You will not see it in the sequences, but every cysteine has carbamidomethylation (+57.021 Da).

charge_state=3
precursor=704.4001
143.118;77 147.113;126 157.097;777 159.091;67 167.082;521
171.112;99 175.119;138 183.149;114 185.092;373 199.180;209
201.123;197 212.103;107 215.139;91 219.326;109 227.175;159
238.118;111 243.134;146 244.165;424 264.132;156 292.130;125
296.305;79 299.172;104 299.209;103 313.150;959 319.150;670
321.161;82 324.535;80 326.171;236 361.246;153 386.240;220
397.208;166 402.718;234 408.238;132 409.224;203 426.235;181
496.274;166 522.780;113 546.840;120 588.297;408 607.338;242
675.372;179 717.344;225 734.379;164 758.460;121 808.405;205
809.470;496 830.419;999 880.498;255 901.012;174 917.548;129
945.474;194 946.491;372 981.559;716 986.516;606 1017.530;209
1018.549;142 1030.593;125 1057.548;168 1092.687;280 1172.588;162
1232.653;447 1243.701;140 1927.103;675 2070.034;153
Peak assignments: y1 = 147.113; y3 = 361.246; y7 = 809.470; y8 = 880.498; y9 = 981.559; y20 = 1927.103; b2 = 185.092; b4 = 313.150; b5 = 426.235; b9++ = 402.718; b12 = 1017.530; b2-H2O = 167.082; b3-H2O = 238.118; b14-H2O++ = 607.338; a2 = 157.097
Peptide: (+26)-ASAGLLGAHAAAITAYALTLTK, probability 0.40

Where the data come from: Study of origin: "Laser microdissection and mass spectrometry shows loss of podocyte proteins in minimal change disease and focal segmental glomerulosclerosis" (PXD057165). Sampled organism(s): Homo sapiens. The sample: material: kidney glomeruli (laser-microdissected, FFPE biopsy); clinical group: membranous nephropathy. Peptides were produced with trypsin as the protease. The spectra were recorded on Q Exactive.